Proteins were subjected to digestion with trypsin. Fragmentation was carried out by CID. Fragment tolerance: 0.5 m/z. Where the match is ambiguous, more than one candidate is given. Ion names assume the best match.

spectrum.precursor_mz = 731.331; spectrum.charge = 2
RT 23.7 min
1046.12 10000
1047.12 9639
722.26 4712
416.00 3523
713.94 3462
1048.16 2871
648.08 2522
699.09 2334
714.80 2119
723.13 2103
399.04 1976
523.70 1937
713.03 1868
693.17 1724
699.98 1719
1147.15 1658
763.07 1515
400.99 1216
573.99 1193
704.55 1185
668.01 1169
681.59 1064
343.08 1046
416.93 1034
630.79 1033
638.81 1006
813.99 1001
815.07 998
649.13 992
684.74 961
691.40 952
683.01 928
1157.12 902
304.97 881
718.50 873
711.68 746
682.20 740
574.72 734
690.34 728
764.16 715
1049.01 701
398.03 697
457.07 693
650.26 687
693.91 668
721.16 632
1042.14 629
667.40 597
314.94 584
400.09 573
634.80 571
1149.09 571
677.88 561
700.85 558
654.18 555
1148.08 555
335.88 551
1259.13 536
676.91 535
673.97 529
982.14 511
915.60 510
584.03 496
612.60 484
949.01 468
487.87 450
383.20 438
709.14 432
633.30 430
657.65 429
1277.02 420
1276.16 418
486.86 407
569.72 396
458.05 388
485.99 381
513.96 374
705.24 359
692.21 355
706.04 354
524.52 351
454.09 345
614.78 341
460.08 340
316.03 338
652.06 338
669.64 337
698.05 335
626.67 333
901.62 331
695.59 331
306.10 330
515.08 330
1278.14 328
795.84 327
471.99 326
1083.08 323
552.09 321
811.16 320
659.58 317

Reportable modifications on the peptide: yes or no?
Yes, namely oxidation on M10.

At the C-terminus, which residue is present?
It is lysine (K).

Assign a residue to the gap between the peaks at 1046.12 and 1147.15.
Gap 101.03: threonine (T), residue mass 101.05.

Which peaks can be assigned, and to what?
y3 +TGK 304.97
y6 +PM[+15.9949]V 648.08
y7 +D 763.07
y10 +PGE 1046.12
y10++ 523.70
y11 +T 1147.15
y11++ 573.99
y12++ +E 638.81
b3 +GQE 314.94
b4 +T 416.00
b7 +PGE 699.09
b8 +D 813.99
b11 +PM[+15.9949]V 1157.12
b4-H2O 398.03
b4-NH3 399.04
b6-H2O 552.09
precursor-H2O++ 722.26
b4-NH3 13C 400.09
b4 13C 416.93
y6 13C 649.13
y7 13C 764.16
y11 13C 1148.08

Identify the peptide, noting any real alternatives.
GQETPGEDPM[+15.9949]VTGK
How sure: 0.99

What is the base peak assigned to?
Identity of m/z 1046.12: y10 - the last 10 residues (PGEDPMVTGK), charge 1+.

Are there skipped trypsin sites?
There are none.

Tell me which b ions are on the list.
b3, b4, b7, b8 and b11.

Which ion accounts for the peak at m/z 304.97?
The peak at m/z 304.97 is the ion y3, which here means the last 3 residues (TGK), charge 1+.